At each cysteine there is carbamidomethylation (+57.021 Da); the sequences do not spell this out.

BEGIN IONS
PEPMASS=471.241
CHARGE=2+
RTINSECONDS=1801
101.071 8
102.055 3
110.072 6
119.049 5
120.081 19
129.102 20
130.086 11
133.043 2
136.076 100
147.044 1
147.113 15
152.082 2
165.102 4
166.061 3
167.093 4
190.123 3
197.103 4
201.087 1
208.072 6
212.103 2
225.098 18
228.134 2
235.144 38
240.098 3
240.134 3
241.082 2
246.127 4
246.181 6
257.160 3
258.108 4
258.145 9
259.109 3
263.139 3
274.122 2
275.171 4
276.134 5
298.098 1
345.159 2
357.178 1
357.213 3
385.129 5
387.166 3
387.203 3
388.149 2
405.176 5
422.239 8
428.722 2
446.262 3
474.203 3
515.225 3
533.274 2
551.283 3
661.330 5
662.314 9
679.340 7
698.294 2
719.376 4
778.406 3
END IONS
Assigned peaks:
147.113,y1
275.171,y2
422.239,y3
551.283,y4
679.340,y5
778.406,y6
263.139,b2
129.102,y1-H2O
130.086,y1-NH3
257.160,y2-H2O
258.145,y2-NH3
533.274,y4-H2O
661.330,y5-H2O
662.314,y5-NH3
235.144,a2
228.134,int(VQ)
240.098,int(QE-H2O)
258.108,int(QE)
276.134,int(FQ)
357.178,int(VQE)
387.166,int(QEF-H2O)
405.176,int(QEF)
101.071,Imm-Q
102.055,Imm-E
120.081,Imm-F
136.076,Imm-Y
First choice: YVQEFQK
Chance of being right: 0.99
Formula: C44H64N10O13
Neutral mass: 940.467 Da
Likely co-fragmented peptide: SHCIAEVK (2+), giving b2 225.098, y2 246.181, b3 385.129, y4 446.262, b6 698.294, y6 719.376

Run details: Derived from Equus caballus. Conditions of this sample: material: synovial fluid; extract: ProteoMiner depleted. Proteins were proteolysed with trypsin. Acquired on Q Exactive.